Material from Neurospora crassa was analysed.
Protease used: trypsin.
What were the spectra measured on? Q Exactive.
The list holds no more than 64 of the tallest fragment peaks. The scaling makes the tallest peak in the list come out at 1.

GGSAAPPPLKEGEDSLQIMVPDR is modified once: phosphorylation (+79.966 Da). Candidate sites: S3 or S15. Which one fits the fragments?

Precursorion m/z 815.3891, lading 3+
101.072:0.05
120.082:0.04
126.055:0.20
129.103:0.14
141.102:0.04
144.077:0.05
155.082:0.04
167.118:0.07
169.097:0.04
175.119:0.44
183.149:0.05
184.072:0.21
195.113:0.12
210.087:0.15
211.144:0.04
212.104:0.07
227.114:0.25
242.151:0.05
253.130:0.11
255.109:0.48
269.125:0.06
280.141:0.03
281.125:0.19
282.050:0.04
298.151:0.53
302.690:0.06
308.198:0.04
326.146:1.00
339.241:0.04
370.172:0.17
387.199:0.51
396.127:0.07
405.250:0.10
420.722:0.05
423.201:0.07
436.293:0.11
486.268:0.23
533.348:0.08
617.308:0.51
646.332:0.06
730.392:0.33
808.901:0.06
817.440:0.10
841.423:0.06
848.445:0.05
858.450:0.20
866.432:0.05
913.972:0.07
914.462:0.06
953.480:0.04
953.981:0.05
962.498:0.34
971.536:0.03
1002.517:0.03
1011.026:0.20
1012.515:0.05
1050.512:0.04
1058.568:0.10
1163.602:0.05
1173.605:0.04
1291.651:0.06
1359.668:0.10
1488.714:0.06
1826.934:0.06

What is seen for y17++ at 962.498, y18++ at 1011.026 and y12 at 1359.668 fits S3 and does not fit S15. It is on S3, making the peptide GGS[Phospho]AAPPPLKEGEDSLQIMVPDR.

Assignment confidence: 0.99
Peak assignments:
101.072 imm(Q)
141.102 AP-CO internal
167.118 PP-CO internal
169.097 AP internal
175.119 y1
183.149 PL-CO internal
184.072 b3-H3PO4
195.113 PP internal
211.144 PL internal
242.151 LQ internal
255.109 b4-H3PO4
282.050 b3
308.198 PPL internal
326.146 b5-H3PO4
339.241 PLK internal
370.172 y3-NH3
387.199 y3
405.250 PPPL internal
420.722 y7-H2O++
423.201 b6-H3PO4
436.293 PPLK internal
486.268 y4
533.348 PPPLK internal
617.308 y5
730.392 y6
808.901 y14++
841.423 y7-NH3
858.450 y7
913.972 y16++
953.981 y17-NH3++
962.498 y17++
971.536 y8
1002.517 y18-NH3++
1011.026 y18++
1058.568 y9
1173.605 y10
1359.668 y12
1488.714 y13
1826.934 y16